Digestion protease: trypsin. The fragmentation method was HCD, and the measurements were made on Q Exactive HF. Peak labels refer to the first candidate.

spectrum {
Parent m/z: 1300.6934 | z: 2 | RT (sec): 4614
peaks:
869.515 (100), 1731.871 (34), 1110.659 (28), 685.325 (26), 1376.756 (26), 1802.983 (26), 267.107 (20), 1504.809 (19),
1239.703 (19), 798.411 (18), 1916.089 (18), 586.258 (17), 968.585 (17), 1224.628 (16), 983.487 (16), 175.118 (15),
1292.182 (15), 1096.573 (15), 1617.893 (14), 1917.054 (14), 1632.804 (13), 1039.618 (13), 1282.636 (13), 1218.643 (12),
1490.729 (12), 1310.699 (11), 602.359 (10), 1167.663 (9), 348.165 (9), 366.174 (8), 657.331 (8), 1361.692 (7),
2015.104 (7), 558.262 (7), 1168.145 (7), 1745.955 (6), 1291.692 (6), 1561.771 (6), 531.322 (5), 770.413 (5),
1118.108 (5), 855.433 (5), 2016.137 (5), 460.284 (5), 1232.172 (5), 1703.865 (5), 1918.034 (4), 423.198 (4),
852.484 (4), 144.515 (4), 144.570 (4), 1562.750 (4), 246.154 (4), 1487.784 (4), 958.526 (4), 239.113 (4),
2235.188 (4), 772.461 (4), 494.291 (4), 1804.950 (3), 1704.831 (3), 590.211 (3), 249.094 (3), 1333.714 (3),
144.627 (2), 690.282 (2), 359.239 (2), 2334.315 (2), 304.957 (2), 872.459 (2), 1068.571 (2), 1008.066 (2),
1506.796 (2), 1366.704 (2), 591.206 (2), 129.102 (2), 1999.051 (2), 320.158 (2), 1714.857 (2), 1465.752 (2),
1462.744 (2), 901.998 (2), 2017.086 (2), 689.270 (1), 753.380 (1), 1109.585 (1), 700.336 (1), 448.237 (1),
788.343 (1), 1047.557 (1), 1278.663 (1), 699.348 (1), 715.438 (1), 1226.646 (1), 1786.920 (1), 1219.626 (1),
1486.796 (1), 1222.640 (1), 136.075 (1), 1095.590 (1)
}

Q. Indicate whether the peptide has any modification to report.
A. Nope.

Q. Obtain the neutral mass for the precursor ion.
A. Neutral mass: 2599.372 Da; formula: (m/z − 1.00728) × 2.

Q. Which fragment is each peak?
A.
immonium Y: 136.075
y1: 175.118
a2: 239.113
y2: 246.154
b2-H2O: 249.094
b2: 267.107
int. VGY: 320.158
b3-H2O: 348.165
y3: 359.239
b3: 366.174
b4: 423.198
y4: 460.284
y5: 531.322
a5: 558.262
b5: 586.258
y6: 602.359
a6: 657.331
b6: 685.325
y7: 715.438
a7: 770.413
y8: 772.461
b7: 798.411
y9-NH3: 852.484
b8: 855.433
y9: 869.515
y18 2+: 901.998
y19 2+: 958.526
y10: 968.585
b9: 983.487
y20 2+: 1008.066
y11: 1039.618
a10: 1068.571
b10: 1096.573
y22-NH3 2+: 1109.585
y12: 1110.659
y22 2+: 1118.108
b11: 1224.628
y24 2+: 1232.172
y13: 1239.703
p-H2O 2+: 1291.692
p-NH3 2+: 1292.182
b12: 1361.692
y14: 1376.756
a13: 1462.744
y15-H2O: 1486.796
y15-NH3: 1487.784
b13: 1490.729
y15: 1504.809
b14: 1561.771
y16: 1617.893
b15: 1632.804
b16-NH3: 1714.857
b16: 1731.871
y17: 1745.955
y18: 1802.983
b19: 1999.051
y20: 2015.104
y22: 2235.188

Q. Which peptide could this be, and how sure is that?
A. HEVGYVLGQLQHEAAVPGLAATLAR
Match confidence: 99%

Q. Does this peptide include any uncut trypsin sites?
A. No.

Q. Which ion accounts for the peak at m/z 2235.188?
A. m/z 2235.188 is assigned as y22, that is, the last 22 residues (GYVLGQLQHEAAVPGLAATLAR), charge 1+.

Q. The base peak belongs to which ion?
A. m/z 869.515 is labelled y9, which refers to the last 9 residues (PGLAATLAR), charge 1+.

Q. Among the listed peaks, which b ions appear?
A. b2, b3, b4, b5, b6, b7, b8, b9, b10, b11, b12, b13, b14, b15, b16 and b19.